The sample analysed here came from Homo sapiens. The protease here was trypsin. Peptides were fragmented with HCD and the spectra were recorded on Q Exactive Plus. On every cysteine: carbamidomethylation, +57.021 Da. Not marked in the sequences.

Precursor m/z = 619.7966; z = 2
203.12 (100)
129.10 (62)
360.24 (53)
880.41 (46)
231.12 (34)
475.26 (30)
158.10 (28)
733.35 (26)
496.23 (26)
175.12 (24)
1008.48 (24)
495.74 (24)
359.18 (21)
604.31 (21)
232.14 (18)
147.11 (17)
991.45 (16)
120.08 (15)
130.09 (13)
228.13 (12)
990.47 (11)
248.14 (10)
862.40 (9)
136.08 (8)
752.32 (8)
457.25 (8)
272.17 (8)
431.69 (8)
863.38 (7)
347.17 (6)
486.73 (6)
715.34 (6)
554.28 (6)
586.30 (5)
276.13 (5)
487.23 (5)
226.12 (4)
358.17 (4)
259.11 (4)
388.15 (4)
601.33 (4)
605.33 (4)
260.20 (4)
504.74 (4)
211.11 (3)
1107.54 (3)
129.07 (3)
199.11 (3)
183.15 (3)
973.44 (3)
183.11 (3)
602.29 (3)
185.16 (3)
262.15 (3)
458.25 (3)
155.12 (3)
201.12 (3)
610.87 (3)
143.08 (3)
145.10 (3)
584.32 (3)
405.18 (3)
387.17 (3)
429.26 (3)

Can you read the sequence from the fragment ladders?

Precursor m/z = 619.7966, charge = 2+, neutral mass = 1237.579 Da.

We read the y series from the C-terminus, starting from water plus a proton (19.018):
y1 147.11: +128.09 = K
y3 360.24: +213.13 = a gap that fits G + R, or N + V (order open)
y4 475.26: +115.02 = tentatively D
y5 604.31: +129.05 = E
y6 733.35: +129.04 = E
y7 880.41: +147.06 = F
y8 1008.48: +128.07 = Q
y9 1107.54: +99.06 = V
From the final y ion to the full peptide (MH+): 131.05 = M

The b series is read from the N-terminus and starts from a proton (1.007):
b2 231.12: +230.11 = a gap that fits M + V (order open)
b3 359.18: +128.06 = Q

Reading, N- to C-terminus: MVQFEE<gap 115.02><gap 213.13>K (unresolved stretches are given as masses).

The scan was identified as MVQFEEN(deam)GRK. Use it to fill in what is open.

N(deam) weighs 115.027, for the gap of 115.02.
GR weighs 213.123, for the gap of 213.13.
Its calculated mass is 1237.576 Da, and the precursor gives 1237.579.

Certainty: 99%
Fragment ions: 147.11 = y1 | 360.24 = y3 | 475.26 = y4 | 604.31 = y5 | 733.35 = y6 | 880.41 = y7 | 1008.48 = y8 | 504.74 = y8^2 | 1107.54 = y9 | 554.28 = y9^2 | 231.12 = b2 | 359.18 = b3 | 129.10 = y1-H2O | 130.09 = y1-NH3 | 457.25 = y4-H2O | 586.30 = y5-H2O | 715.34 = y6-H2O | 358.17 = y6-H2O^2 | 862.40 = y7-H2O | 990.47 = y8-H2O | 991.45 = y8-NH3 | 495.74 = y8-H2O^2 | 496.23 = y8-NH3^2 | 203.12 = a2 | 228.13 = internal VQ | 248.14 = internal QF-CO | 276.13 = internal QF | 387.17 = internal QFE-H2O | 405.18 = internal QFE | 120.08 = immonium F